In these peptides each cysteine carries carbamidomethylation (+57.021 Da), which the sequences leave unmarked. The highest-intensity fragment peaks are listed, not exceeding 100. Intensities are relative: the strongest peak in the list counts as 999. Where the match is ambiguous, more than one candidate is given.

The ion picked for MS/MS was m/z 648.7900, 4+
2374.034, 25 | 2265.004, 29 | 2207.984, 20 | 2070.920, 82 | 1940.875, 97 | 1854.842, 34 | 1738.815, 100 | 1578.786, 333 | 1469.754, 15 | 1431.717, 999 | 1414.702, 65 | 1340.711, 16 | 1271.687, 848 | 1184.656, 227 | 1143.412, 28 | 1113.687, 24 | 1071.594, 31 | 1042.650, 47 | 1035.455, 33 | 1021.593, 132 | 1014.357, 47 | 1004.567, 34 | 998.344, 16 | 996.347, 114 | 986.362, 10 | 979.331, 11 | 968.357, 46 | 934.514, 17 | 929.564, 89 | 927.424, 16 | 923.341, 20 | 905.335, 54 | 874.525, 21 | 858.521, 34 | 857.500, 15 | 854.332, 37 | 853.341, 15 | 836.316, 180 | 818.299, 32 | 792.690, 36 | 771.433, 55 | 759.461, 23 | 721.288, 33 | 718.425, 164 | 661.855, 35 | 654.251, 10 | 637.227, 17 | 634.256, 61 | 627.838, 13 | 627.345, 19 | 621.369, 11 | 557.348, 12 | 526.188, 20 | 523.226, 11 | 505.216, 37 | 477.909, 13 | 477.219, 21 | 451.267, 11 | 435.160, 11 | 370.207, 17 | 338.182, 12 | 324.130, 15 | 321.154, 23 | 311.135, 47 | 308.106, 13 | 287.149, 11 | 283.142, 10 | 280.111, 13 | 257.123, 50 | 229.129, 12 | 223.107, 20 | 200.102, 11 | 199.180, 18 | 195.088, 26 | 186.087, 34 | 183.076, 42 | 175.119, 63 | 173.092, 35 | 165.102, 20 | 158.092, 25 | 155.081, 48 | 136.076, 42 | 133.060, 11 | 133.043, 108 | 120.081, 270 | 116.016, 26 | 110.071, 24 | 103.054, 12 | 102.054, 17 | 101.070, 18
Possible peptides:
  EAQGHESDCFCSYFRPGIIYR [99%]
Mods: only the fixed ones
Elemental formula: C113H162N32O35S2
Theoretical neutral mass: 2591.1322 Da
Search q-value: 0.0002
Fragment assignments:
| m/z | ion |
|---|---|
| 1431.717 | y11 |
| 1271.687 | y10 |
| 1578.786 | y12 |
| 120.081 | immonium F |
| 1184.656 | y9 |
| 836.316 | b8-H2O |
| 718.425 | y6 |
| 1021.593 | y8 |
| 996.347 | b9-H2O |
| 133.043 | immonium C(cam) |
| 1738.815 | y13 |
| 1940.875 | y15 |
| 1414.702 | y11-NH3 |
| 175.119 | y1 |
| 634.256 | b6-H2O |
| 257.123 | internal-AQG |
| 155.081 | internal-PG |
| 1014.357 | b9 |
| 311.135 | b3-H2O |
| 183.076 | b2-H2O |
| 136.076 | immonium Y |
| 854.332 | b8 |
| 505.216 | b5-H2O |
| 173.092 | a2 |
| 1004.567 | y8-NH3 |
| 186.087 | internal-QG |
| 721.288 | b7-H2O |
| 1035.455 | y16^2 |
| 1143.412 | b10-H2O |
| 195.088 | internal-GH |
| 2374.034 | y19-H2O |
| 158.092 | y1-NH3 |
| 110.071 | immonium H |
| 321.154 | y2-NH3 |
| 874.525 | y7 |
| 627.345 | y10-H2O^2 |
| 101.070 | immonium Q |
| 102.054 | a1 |
| 927.424 | y14^2 |
| 857.500 | y7-NH3 |
| 324.130 | internal-GHE |
| 280.111 | internal-CF-CO |
| 308.106 | internal-CF |
| 627.838 | y10-NH3^2 |
| 477.909 | y11^3 |
| 338.182 | y2 |
| 523.226 | b5 |
| 200.102 | internal-AQ |
| 621.369 | y5 |
| 451.267 | y3 |
| 986.362 | a9 |

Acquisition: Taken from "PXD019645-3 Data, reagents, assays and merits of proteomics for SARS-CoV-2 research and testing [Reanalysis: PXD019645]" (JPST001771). The sample: material: cells. Digestion: trypsin. Tandem mass spectra were obtained on Orbitrap Fusion Lumos.